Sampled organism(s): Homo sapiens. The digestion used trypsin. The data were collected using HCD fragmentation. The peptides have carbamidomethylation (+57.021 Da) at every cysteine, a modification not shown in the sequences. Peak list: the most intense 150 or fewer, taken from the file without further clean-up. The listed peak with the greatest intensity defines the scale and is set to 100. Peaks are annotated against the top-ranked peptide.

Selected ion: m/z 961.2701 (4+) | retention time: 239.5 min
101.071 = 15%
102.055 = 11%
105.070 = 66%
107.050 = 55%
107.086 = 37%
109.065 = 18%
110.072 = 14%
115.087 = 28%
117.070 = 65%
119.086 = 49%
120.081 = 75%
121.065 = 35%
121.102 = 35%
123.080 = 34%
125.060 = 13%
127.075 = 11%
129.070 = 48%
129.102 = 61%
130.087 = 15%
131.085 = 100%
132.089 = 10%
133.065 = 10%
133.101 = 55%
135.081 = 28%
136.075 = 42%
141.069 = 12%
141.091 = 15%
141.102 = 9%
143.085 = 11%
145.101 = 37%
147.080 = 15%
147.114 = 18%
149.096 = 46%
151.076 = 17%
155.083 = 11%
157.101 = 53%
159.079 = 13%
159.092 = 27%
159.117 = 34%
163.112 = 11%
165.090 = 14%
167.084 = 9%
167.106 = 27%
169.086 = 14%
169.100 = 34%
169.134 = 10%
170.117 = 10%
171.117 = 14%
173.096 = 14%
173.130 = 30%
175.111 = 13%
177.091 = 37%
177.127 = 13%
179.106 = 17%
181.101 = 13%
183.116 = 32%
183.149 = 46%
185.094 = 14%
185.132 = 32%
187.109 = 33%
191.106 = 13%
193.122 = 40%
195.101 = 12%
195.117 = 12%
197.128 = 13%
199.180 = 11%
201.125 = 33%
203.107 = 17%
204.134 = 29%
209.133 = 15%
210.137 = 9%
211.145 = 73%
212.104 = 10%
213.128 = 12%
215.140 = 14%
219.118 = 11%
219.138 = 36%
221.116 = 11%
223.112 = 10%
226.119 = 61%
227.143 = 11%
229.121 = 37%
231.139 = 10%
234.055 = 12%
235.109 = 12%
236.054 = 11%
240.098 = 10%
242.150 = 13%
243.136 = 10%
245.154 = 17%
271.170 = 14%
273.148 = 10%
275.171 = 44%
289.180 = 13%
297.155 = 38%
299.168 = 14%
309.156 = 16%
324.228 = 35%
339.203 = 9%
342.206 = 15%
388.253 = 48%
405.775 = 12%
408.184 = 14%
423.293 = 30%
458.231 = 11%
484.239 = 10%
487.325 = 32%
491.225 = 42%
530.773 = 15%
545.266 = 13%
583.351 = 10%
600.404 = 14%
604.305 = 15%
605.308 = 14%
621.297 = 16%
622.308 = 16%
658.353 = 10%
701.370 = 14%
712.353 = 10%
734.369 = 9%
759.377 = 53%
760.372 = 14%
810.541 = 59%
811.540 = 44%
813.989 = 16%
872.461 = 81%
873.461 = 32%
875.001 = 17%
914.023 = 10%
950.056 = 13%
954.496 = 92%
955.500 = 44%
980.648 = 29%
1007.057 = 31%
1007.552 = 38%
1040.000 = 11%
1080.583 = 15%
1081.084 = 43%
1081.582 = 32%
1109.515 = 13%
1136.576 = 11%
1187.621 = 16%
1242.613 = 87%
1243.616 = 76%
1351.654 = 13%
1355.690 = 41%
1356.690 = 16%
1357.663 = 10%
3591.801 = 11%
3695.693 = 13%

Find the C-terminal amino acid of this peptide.
Lysine (K)

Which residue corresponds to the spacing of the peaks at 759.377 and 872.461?
They sit 113.084 apart, and that matches leucine or isoleucine (L/I) (residue mass 113.084).

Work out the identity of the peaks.
- immonium Q, 101.071
- immonium E, 102.055
- immonium H, 110.072
- immonium F, 120.081
- y1-H2O, 129.102
- y1-NH3, 130.087
- immonium Y, 136.075
- y1, 147.114
- a2, 155.083
- y2-NH3, 187.109
- y2, 204.134
- internal AGL, 242.150
- y3, 275.171
- internal APQ, 297.155
- internal LPL, 324.228
- internal AGLP, 339.203
- y4, 388.253
- y8 2+, 405.775
- b4, 408.184
- internal PLIV, 423.293
- internal PSGEI, 484.239
- y5, 487.325
- b5-H2O, 491.225
- y6, 600.404
- b6-H2O, 604.305
- b6, 622.308
- b7, 759.377
- y8, 810.541
- y8 iso1, 811.540
- y15 2+, 813.989
- b8, 872.461
- b8 iso1, 873.461
- y17 2+, 914.023
- y10, 980.648
- y19 2+, 1007.057
- y19 2+ iso1, 1007.552
- y20 2+, 1080.583
- y22 2+, 1187.621
- b12, 1242.613
- b12 iso1, 1243.616
- b13, 1355.690
- b13 iso1, 1356.690

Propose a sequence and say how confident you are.
#1 (pyro)-QAPQTIHLPSGEILDVFDAAERYQQAGLPLIVLAGK	confident, 99%

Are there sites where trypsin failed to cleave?
The missed-cleavage count is 1, with no cut after R22.

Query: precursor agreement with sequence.
Theoretical m/z 961.2676; mass error +2.6 ppm.